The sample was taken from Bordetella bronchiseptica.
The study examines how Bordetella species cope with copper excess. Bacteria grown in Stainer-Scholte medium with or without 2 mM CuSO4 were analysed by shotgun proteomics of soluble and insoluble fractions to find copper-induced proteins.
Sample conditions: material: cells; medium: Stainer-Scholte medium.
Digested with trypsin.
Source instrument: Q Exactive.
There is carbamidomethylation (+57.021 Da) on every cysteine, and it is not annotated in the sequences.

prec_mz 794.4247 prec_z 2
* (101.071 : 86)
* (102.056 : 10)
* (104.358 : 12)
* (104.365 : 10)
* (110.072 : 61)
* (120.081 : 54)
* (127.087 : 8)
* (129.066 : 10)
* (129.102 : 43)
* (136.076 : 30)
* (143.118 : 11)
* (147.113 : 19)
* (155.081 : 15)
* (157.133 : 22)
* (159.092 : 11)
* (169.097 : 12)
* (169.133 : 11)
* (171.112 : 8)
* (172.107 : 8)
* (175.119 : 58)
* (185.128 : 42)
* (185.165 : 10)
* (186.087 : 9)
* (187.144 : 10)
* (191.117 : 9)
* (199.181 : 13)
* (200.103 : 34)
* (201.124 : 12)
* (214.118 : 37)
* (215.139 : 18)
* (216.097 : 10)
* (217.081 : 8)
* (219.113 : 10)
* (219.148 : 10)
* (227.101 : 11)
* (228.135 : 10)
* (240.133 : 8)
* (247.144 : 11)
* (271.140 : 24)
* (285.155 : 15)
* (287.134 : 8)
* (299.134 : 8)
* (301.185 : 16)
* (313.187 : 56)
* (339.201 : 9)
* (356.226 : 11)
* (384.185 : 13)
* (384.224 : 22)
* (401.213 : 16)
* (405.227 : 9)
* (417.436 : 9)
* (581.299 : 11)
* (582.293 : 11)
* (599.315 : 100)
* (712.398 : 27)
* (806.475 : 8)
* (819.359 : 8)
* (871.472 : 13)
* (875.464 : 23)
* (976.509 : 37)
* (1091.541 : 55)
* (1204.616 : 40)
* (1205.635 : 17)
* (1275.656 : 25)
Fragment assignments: {"y1": 175.119, "y3": 401.213, "y5": 599.315, "y6": 712.398, "y7": 875.464, "y8": 976.509, "y9": 1091.541, "y10": 1204.616, "y11": 1275.656, "b2": 185.128, "b3": 313.187, "b4": 384.224, "y2-NH3": 287.134, "y3-NH3": 384.185, "y5-H2O": 581.299, "y5-NH3": 582.293, "a2": 157.133, "a4": 356.226, "internal-AQ-CO": 172.107, "internal-AQ": 200.103, "internal-DT": 217.081, "internal-PE": 227.101, "internal-AQA": 271.140, "Q immonium": 101.071, "E immonium": 102.056, "Y immonium": 136.076}
Leading candidate: LAQALDTYIPTPER
Est. probability: 99%
Mods: none
Chemical formula: C71H114N18O23
Calculated mass: 1586.8304 Da
Precursor error: +2.8 ppm
Share of listed intensity explained: 58%
Bond coverage: 10 of 13
Neutral mass: 1586.835 Da
Peptide ends: one end was not made by the enzyme
Order not shown by the fragments: L1-A2, P10-T11, P12-E13